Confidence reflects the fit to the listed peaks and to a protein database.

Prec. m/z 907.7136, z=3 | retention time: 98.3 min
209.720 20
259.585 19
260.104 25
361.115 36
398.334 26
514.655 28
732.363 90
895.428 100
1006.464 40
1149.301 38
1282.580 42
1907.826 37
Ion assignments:
732.363 → y7
895.428 → y8
1282.580 → y12
361.115 → b3
1006.464 → y9-NH3
260.104 → int. MQ
Peptide matches:
- AC(+57.02)EMQNGGGC(+57.02)FNLGAMQYNGEGVTR (tentative, 60%)
- another sequence or form (tentative, 40%)

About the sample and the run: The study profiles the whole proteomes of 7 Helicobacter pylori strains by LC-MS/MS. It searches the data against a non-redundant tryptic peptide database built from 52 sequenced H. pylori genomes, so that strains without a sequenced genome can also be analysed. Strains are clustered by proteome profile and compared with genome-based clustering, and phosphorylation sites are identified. The sample: organism: Helicobacter pylori. Digested with trypsin.